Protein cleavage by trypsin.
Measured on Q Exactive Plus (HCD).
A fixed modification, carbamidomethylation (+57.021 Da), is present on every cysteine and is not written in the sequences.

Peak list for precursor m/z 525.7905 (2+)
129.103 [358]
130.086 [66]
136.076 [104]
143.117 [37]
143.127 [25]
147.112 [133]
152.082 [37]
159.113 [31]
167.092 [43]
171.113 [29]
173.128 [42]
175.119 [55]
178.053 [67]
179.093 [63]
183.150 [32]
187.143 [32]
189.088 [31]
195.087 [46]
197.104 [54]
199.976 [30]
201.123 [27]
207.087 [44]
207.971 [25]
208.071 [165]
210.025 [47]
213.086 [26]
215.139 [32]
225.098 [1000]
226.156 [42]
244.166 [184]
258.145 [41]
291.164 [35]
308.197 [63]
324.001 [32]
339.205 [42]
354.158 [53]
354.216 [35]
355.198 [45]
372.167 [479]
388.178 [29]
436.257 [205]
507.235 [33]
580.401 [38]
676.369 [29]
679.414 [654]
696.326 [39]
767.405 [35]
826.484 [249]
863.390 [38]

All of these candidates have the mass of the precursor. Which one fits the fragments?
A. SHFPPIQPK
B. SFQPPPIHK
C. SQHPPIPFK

(A)
The matched b and y ions number 6 for A, 2 for B and 1 for C.

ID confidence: near certain, 98%
Matched peaks: y1 +K at 147.112 | y2 +P at 244.166 | y6 at 679.414 | y7 +F at 826.484 | b2 +SH at 225.098 | b3 +F at 372.167 | y1-H2O at 129.103 | y1-NH3 at 130.086 | y2-H2O at 226.156 | y3-H2O at 354.216 | y3-NH3 at 355.198 | b2-H2O at 207.087 | b3-H2O at 354.158 | a2 at 197.104 | internal PPI at 308.197 | internal PIQ at 339.205 | internal PPIQ at 436.257